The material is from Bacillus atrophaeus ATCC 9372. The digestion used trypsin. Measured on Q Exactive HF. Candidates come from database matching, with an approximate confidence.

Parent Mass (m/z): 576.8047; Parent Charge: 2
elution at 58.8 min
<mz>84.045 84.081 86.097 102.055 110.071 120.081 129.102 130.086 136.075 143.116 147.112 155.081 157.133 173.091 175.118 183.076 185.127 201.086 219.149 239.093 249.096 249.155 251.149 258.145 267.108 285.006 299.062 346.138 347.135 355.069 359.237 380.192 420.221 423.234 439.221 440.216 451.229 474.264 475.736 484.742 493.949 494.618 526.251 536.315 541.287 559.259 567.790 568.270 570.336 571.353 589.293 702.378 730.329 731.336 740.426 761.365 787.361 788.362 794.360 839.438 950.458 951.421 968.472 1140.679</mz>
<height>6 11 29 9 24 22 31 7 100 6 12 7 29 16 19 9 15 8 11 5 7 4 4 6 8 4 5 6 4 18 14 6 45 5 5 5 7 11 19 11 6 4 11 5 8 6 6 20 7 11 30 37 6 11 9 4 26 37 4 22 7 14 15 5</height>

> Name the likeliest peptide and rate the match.
1. ALEHLDDALR, confident, 99%

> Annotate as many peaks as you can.
420.221 y(7)++, 702.378 y(6)+, 589.293 y(5)+, 157.133 a(2)+, 86.097 imm L/I, 110.071 imm H, 839.438 y(7)+, 175.118 y(1)+, 475.736 y(8)-H2O++, 185.127 b(2)+, 968.472 y(8)+, 359.237 y(3)+, 474.264 y(4)+, 484.742 y(8)++, 102.055 imm E, 267.108 int. EH, 541.287 y(9)++, 451.229 b(4)+, 950.458 y(8)-H2O+, 249.096 int. EH-H2O, 567.790 precursor-H2O++, 380.192 int. LEH, 84.045 imm E-H2O, 423.234 a(4)+, 251.149 int. HL, 794.360 b(7)+

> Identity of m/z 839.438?
m/z 839.438 represents y(7)+, namely the last 7 residues (HLDDALR), charge 1+.

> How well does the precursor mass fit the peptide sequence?
By calculation the m/z is 576.8040, which means an error of +1.2 ppm.

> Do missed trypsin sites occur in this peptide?
It has none.